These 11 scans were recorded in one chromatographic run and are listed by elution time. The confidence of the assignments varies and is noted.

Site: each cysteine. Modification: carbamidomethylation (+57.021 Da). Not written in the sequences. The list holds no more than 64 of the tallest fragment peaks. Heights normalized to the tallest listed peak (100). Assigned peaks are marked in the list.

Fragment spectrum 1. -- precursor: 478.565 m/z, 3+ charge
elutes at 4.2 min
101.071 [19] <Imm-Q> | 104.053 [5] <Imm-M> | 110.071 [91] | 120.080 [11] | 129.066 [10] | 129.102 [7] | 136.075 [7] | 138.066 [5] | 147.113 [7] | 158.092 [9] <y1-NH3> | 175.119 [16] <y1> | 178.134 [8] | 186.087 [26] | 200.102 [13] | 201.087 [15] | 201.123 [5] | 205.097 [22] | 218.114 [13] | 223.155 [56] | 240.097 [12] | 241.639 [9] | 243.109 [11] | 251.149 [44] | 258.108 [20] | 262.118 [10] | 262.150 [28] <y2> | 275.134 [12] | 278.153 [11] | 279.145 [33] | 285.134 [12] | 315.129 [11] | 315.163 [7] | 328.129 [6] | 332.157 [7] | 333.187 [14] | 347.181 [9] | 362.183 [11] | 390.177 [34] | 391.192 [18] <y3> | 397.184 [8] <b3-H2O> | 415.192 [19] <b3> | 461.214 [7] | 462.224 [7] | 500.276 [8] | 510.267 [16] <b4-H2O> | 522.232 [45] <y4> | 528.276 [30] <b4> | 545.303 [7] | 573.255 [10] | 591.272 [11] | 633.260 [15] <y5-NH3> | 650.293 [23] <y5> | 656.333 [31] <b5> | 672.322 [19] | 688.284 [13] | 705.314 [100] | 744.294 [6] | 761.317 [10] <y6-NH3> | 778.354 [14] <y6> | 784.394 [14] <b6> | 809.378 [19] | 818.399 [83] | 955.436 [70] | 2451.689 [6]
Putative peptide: EREIQQQMESR (confident)

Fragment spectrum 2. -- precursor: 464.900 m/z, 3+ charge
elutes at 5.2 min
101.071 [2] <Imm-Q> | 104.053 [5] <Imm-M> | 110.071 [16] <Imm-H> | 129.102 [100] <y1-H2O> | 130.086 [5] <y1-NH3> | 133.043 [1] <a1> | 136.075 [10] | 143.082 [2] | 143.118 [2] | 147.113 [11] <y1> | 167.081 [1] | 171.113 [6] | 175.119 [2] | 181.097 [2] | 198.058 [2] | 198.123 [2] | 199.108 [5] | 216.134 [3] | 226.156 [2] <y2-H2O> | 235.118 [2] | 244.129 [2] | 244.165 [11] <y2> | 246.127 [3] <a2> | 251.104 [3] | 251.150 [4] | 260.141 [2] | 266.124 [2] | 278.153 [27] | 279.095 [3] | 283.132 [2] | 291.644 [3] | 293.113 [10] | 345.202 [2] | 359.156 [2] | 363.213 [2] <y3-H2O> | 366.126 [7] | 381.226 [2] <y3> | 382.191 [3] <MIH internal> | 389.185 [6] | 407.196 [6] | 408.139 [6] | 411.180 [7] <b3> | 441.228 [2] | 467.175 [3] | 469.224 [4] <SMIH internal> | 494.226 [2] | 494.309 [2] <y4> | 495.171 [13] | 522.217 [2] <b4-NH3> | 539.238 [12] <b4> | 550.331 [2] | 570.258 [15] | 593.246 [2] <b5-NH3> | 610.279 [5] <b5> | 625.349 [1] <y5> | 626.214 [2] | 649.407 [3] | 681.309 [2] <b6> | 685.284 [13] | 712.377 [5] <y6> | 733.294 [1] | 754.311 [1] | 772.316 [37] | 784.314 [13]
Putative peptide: CLHQAASMIHPK (confident)

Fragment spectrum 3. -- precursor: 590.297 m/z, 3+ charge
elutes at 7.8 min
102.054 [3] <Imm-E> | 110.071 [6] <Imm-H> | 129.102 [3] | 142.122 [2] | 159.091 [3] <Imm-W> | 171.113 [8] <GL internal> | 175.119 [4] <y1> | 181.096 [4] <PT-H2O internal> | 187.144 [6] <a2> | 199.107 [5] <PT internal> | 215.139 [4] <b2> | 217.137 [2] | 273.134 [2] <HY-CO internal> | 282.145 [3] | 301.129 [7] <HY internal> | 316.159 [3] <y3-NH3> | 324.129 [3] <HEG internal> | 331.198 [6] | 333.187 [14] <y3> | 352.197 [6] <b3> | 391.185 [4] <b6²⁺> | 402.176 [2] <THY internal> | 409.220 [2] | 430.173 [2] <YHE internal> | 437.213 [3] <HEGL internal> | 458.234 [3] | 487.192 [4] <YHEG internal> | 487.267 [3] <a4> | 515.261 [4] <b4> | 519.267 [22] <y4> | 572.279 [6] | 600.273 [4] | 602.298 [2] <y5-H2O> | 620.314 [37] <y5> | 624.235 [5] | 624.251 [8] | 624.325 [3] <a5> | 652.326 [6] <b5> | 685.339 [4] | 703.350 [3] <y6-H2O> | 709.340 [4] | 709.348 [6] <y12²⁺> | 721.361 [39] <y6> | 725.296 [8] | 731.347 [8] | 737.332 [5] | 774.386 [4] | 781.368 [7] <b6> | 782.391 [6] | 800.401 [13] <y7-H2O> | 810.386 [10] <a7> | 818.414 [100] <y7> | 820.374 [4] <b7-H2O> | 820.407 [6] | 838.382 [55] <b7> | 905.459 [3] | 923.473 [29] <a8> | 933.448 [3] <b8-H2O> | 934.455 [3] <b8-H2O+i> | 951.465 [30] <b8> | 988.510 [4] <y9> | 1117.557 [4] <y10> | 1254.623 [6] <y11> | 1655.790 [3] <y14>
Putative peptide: LTHYHEGLPTTWGTR (confident)

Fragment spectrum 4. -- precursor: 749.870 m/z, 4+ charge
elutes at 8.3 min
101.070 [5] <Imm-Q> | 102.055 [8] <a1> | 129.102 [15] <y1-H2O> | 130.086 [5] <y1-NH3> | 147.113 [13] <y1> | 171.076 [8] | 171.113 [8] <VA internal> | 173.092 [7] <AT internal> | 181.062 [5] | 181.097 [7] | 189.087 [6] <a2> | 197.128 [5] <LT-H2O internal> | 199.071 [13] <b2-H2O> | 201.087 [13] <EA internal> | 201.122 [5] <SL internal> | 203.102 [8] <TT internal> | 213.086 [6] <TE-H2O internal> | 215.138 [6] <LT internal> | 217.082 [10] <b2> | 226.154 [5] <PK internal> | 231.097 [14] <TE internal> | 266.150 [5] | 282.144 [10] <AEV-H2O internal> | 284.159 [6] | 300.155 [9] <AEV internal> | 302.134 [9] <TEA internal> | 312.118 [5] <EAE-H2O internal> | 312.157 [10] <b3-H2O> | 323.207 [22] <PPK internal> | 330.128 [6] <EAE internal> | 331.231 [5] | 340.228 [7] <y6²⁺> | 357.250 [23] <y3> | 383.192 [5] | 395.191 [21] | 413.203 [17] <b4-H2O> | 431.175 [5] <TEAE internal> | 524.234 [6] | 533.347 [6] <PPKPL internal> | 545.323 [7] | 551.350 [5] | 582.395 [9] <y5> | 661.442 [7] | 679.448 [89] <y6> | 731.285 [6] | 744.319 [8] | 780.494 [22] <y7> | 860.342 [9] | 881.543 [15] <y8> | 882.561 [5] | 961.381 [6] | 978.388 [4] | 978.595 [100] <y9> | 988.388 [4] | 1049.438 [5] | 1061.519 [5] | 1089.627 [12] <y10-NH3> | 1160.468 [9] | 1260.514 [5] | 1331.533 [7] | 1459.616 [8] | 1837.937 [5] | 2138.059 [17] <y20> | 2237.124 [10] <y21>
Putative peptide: ESLTEAEVATEKEGEDGDQPTTPPKPLK (fairly confident)

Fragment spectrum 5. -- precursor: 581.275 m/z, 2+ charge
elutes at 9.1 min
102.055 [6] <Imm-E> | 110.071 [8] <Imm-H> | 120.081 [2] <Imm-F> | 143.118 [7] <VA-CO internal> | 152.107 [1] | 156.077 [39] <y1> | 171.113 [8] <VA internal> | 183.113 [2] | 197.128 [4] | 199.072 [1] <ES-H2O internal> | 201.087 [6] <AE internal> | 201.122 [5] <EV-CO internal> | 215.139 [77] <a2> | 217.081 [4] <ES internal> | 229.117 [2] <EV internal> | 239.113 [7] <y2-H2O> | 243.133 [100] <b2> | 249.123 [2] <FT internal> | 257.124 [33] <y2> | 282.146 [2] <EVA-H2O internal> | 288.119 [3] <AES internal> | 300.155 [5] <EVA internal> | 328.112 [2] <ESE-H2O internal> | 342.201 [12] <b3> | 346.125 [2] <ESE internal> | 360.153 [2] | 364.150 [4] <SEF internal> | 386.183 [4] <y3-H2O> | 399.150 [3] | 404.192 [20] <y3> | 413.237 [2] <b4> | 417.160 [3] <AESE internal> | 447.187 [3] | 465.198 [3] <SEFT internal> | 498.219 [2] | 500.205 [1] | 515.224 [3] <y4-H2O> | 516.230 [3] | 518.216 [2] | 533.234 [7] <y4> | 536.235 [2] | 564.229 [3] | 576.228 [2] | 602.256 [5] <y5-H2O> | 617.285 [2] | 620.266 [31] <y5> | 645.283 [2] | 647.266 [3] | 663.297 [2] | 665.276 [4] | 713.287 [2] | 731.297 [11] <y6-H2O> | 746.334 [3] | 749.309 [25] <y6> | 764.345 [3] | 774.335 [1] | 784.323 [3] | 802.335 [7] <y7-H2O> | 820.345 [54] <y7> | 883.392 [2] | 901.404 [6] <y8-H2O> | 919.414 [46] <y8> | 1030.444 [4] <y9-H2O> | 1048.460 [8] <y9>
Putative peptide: LEVAESEFTH (confident)

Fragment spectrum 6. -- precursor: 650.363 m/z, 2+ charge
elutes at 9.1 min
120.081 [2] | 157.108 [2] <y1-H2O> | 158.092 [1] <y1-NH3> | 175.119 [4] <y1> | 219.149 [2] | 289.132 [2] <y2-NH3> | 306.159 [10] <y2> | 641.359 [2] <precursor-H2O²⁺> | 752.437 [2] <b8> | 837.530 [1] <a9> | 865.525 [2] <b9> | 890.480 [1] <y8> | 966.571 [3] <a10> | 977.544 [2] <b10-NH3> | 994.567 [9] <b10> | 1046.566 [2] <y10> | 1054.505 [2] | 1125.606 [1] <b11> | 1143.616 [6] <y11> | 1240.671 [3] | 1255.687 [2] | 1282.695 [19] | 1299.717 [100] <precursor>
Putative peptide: RPGVTAGILEMR (confident)

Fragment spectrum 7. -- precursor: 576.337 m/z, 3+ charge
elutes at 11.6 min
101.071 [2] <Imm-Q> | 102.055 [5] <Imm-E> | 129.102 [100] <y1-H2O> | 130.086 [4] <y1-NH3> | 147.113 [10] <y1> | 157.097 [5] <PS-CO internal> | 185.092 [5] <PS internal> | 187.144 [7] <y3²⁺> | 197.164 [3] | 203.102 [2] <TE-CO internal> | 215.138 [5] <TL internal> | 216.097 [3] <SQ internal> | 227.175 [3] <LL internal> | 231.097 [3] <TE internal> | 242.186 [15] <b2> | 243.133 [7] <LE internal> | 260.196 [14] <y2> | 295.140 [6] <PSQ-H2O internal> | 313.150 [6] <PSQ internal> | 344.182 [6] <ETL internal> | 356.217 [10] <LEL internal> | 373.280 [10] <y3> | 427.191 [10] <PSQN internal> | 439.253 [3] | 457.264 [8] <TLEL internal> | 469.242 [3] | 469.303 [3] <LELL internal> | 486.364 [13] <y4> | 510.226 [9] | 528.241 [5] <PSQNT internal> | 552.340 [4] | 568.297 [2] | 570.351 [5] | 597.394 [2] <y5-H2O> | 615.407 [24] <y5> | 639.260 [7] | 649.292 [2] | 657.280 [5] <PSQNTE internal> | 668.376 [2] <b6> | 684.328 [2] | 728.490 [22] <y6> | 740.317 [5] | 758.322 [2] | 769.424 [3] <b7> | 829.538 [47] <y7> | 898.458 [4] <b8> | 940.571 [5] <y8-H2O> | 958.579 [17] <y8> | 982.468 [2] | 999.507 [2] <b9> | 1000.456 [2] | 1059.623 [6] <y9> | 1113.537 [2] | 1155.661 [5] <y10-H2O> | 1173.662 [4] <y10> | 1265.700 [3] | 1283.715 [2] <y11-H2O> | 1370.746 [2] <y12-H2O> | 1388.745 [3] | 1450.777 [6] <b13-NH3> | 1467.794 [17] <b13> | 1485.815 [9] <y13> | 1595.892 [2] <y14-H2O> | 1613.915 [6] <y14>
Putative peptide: IKPSQNTETLELLLK (confident)

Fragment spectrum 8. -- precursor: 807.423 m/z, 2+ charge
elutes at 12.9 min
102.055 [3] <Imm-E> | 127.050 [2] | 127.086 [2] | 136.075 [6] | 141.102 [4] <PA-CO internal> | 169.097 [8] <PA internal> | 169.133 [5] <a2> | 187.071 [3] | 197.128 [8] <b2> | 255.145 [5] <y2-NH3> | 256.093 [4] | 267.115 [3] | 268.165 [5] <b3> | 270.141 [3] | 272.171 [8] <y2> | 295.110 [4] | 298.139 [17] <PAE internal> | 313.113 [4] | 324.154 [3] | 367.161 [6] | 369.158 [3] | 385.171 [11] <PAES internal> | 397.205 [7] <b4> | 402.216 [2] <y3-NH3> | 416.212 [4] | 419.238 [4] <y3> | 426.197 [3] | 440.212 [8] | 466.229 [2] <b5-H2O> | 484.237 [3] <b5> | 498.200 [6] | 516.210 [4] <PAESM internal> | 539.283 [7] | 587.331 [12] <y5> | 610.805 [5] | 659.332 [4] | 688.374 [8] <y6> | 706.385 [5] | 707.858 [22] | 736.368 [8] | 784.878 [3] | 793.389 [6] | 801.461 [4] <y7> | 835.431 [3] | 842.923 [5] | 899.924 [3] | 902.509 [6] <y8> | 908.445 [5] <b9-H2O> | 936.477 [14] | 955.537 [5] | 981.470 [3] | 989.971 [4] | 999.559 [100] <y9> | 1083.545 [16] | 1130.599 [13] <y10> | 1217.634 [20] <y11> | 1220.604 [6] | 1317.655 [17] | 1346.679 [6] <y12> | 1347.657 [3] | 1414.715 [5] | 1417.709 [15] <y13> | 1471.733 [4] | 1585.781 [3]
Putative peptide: VPAESMPTLTPAFPR (confident)

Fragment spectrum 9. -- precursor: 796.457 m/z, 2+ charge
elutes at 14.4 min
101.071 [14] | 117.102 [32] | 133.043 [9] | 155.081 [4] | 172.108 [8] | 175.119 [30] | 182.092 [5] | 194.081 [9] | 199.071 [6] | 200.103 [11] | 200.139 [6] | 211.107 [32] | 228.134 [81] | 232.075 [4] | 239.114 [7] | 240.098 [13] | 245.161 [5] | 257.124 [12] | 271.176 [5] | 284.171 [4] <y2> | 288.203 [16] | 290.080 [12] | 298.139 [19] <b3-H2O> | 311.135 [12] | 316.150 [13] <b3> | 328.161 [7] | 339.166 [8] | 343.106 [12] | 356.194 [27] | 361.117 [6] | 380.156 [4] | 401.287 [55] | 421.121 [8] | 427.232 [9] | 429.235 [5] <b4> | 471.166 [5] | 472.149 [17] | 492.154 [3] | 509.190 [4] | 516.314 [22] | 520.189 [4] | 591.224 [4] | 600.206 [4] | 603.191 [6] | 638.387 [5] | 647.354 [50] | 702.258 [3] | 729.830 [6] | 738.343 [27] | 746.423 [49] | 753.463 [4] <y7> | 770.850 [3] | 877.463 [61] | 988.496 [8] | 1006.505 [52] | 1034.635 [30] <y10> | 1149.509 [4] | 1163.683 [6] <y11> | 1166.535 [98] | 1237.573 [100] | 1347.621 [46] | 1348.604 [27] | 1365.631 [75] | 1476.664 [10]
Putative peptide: DSLLEPALASVVIHK (leaning)

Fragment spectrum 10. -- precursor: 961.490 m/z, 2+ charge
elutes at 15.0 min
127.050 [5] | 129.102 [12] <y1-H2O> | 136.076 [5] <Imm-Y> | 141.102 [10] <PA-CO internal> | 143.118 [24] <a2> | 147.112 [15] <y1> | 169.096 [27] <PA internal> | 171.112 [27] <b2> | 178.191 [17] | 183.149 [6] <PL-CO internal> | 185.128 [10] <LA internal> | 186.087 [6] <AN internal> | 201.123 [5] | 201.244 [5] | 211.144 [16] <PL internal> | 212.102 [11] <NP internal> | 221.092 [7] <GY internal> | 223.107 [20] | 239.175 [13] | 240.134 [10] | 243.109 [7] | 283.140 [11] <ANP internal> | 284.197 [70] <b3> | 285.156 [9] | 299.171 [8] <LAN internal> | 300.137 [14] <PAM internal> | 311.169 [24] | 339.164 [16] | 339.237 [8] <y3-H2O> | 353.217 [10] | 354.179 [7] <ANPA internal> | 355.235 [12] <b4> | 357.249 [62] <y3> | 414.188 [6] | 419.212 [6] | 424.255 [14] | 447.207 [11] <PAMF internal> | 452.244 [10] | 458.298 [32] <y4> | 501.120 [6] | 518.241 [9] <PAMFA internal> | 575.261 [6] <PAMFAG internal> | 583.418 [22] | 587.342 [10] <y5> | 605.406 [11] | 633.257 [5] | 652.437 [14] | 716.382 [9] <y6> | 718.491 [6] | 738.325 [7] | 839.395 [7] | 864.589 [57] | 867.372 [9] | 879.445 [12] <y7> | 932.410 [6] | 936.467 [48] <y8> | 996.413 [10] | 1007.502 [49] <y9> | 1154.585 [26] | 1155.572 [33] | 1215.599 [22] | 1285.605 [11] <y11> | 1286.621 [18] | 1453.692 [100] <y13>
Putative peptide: GLLANPAMFAGYEETPLK (confident)

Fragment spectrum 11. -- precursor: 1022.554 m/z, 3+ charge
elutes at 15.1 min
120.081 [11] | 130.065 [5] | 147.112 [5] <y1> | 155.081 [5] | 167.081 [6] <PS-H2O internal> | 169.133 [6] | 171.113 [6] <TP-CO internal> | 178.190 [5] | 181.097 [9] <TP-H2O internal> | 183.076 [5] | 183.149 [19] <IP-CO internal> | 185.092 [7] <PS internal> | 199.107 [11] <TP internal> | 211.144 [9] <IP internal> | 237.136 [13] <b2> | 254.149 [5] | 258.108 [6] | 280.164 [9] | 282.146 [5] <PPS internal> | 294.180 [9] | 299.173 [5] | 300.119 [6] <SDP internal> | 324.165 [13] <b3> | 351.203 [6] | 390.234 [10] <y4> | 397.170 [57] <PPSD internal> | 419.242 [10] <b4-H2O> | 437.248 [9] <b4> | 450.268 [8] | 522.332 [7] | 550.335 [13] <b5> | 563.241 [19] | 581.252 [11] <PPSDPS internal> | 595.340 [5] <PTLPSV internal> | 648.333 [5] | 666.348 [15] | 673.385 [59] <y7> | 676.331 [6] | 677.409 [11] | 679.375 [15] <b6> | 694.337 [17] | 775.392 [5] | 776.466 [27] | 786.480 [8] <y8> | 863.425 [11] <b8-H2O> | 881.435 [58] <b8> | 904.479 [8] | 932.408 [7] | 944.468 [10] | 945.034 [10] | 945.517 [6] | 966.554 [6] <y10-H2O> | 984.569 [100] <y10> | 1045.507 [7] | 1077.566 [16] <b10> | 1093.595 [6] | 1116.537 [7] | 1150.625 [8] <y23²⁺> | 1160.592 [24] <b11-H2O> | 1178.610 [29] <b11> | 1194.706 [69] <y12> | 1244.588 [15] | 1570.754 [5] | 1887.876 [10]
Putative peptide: VHSIIESDPVTPPSDPSIPIPTLPSVTAAK (confident)

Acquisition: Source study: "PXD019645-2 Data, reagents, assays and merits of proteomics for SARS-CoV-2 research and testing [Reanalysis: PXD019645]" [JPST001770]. Cell line proteomes, deep-scale with peptide fractionation; LC-MS/MS on an Orbitrap Fusion Lumos; reanalysed with MaxQuant. Protease: trypsin. Instrument of acquisition: Orbitrap Fusion Lumos.